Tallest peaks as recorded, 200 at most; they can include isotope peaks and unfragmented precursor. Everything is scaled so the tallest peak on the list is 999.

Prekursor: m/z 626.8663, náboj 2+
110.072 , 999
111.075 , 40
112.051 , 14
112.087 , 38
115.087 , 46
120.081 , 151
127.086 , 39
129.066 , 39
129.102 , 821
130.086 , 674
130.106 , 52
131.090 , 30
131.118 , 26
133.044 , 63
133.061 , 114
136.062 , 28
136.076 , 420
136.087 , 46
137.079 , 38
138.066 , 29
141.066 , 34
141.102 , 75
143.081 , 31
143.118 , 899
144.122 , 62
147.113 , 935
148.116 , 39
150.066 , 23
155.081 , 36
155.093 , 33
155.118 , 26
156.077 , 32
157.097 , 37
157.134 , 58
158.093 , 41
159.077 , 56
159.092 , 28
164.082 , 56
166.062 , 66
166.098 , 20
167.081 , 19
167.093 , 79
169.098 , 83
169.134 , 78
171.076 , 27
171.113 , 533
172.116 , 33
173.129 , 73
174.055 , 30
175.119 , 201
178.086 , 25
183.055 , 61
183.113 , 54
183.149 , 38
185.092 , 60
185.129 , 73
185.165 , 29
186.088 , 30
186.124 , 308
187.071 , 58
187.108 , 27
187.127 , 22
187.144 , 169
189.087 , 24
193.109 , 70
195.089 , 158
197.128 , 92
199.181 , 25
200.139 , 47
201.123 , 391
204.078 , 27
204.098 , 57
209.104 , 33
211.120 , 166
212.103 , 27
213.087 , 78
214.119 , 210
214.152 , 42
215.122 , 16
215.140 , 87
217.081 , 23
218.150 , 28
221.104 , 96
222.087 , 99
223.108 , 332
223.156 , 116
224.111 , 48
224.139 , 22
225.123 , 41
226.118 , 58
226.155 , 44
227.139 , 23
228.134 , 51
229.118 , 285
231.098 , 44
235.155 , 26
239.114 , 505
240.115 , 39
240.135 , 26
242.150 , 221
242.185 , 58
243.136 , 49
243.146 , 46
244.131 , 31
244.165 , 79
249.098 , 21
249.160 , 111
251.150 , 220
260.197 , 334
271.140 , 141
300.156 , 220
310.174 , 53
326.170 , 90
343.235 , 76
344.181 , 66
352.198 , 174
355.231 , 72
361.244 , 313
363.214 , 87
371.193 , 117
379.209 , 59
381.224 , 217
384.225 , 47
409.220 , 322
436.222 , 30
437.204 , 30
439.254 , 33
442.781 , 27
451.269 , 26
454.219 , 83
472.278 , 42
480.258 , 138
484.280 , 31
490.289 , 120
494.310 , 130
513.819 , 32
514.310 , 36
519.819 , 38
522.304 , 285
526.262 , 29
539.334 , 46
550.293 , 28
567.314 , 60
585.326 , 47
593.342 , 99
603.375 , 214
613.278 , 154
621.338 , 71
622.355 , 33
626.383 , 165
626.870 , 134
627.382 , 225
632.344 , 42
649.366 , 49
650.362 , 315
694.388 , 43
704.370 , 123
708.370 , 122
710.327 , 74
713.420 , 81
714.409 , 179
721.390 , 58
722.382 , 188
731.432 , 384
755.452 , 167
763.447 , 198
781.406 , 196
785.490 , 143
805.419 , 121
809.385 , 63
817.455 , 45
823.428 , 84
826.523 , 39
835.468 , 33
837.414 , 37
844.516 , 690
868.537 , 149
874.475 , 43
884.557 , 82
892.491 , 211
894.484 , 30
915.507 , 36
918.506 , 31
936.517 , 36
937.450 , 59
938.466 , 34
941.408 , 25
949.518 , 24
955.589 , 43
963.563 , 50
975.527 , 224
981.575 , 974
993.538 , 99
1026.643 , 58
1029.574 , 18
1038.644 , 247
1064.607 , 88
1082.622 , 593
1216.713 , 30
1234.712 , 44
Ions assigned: 147.113 -> y1, 260.197 -> y2, 361.244 -> y3, 490.289 -> y4, 603.375 -> y5, 731.432 -> y6, 844.516 -> y7, 981.575 -> y8, 1082.622 -> y9, 171.113 -> b2, 409.220 -> b4, 522.304 -> b5, 650.362 -> b6, 763.447 -> b7, 892.491 -> b8, 993.538 -> b9, 129.102 -> y1-H2O, 130.086 -> y1-NH3, 242.185 -> y2-H2O, 343.235 -> y3-H2O, 472.278 -> y4-H2O, 713.420 -> y6-H2O, 714.409 -> y6-NH3, 963.563 -> y8-H2O, 1064.607 -> y9-H2O, 874.475 -> b8-H2O, 975.527 -> b9-H2O, 143.118 -> a2, 244.165 -> a3, 381.224 -> a4, 494.310 -> a5, 626.870 -> precursor++, 173.129 -> int VT-CO, 183.113 -> int VT-H2O, 187.144 -> int TL-CO, 197.128 -> int TL-H2O, 201.123 -> int VT, 211.120 -> int TH-CO, 213.087 -> int ET-H2O, 215.140 -> int TL, 221.104 -> int TH-H2O, 223.156 -> int HL-CO, 225.123 -> int LE-H2O, 231.098 -> int ET, 239.114 -> int TH, 242.150 -> int LQ, 243.136 -> int LE, 251.150 -> int HL, 326.170 -> int LET-H2O, 344.181 -> int LET, 352.198 -> int THL, 355.231 -> int LQL, 371.193 -> int QLE, 379.209 -> int HLQ, 451.269 -> int VTHL, 480.258 -> int THLQ, 484.280 -> int LQLE, 110.072 -> immonium H, 111.075 -> immonium H iso1, 130.106 -> y1-H2O iso1, 131.090 -> y1-NH3 iso1, 144.122 -> a2 iso1, 148.116 -> y1 iso1, 172.116 -> b2 iso1, 240.115 -> int TH iso1
Candidate sequences: {"AVTHLQLETLK": "secure"}
PTMs: none | Chemical formula: C56H97N15O17 | Theoretical neutral mass: 1251.7187 Da | Matched intensity: 61% | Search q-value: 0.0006 | Measured neutral mass: 1251.718 Da | Order not fixed by the main ion series: A1-V2

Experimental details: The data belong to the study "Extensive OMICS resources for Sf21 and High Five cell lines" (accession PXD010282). Organisms in this study: Spodoptera frugiperda and Trichoplusia ni. Sample conditions: strain: Sf21; material: cells; extract: tryptic peptides, high pH reversed-phase prefractionated; method: MaxQuant Andromeda peak list, HCD FTMS. Digestion: trypsin. Fragment m/z values are singly charged equivalents where a charge could be assigned, and as recorded otherwise.